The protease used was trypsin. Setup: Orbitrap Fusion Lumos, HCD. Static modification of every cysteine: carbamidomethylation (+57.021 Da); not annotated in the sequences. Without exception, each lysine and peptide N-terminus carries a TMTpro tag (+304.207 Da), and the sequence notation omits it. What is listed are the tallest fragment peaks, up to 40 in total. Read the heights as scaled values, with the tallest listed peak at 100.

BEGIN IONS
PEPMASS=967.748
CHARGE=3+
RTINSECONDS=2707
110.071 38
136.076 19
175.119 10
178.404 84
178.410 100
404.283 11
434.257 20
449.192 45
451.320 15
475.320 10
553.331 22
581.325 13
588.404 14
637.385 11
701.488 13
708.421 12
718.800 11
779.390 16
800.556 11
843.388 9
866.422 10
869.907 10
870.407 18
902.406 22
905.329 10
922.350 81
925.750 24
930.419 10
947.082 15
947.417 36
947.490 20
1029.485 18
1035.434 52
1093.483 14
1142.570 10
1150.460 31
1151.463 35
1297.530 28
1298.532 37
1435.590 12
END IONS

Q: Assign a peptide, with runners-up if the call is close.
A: EFM(+15.99)DSYLM(+15.99)NHFDLPTCDNCR [almost certain]

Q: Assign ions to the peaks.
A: 175.119 -> y1 +R | 449.192 -> y3 +NC | 922.350 -> y7 | 1035.434 -> y8 +L | 1150.460 -> y9 +D | 1297.530 -> y10 +F | 434.257 -> b1 +E | 581.325 -> b2 +F | 843.388 -> b4 +M(+15.99)D | 930.419 -> b5 +S | 1093.483 -> b6 +Y | 905.329 -> y7-NH3 | 779.390 -> b4-CH4SO | 866.422 -> b5-CH4SO | 1029.485 -> b6-CH4SO | 1142.570 -> b7-CH4SO | 553.331 -> a2 | 110.071 -> H immonium | 136.076 -> Y immonium | 1151.463 -> y9 13C | 1298.532 -> y10 13C